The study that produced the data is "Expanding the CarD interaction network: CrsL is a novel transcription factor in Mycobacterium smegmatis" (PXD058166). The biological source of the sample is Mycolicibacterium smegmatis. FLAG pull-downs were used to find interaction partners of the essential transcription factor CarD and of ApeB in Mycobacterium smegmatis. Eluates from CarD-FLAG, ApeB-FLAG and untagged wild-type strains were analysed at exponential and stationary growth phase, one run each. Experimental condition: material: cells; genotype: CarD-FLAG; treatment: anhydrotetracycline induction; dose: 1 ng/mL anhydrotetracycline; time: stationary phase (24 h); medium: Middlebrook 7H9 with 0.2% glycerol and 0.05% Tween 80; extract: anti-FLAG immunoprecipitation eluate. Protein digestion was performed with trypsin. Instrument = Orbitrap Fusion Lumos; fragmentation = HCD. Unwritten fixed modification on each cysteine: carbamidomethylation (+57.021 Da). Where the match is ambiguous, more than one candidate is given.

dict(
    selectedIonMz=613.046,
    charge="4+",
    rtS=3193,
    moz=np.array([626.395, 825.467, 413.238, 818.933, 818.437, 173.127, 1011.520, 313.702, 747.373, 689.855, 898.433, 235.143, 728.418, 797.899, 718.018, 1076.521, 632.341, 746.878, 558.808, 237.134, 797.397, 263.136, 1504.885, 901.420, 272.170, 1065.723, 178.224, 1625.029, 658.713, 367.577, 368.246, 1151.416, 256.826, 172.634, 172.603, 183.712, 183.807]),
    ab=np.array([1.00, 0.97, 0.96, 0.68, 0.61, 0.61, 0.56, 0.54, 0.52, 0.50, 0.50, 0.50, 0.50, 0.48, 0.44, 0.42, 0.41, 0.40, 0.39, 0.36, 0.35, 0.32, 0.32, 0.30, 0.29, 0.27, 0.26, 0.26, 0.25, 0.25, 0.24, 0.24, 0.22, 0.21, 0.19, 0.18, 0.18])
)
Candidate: YVSTEEFTNDFINSLRDDRK
Chance of being right: 90%
Mods: none
Molecular formula: C106H161N29O38
Bond coverage: 6 of 19
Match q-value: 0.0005
Protein: Chromosomal replication initiator protein DnaA (dnaA, A0R7K1)
Position in protein: 233-252
Organism: Mycolicibacterium smegmatis
Measured neutral mass: 2448.155 Da
Marked peaks:
| m/z | ion |
|---|---|
| 558.808 | y9^2 |
| 632.341 | y10^2 |
| 689.855 | y11^2 |
| 746.878 | y12^2 |
| 797.397 | y13^2 |
| 263.136 | b2 |
| 235.143 | a2 |
| 747.373 | y12^2 iso1 |
| 797.899 | y13^2 iso1 |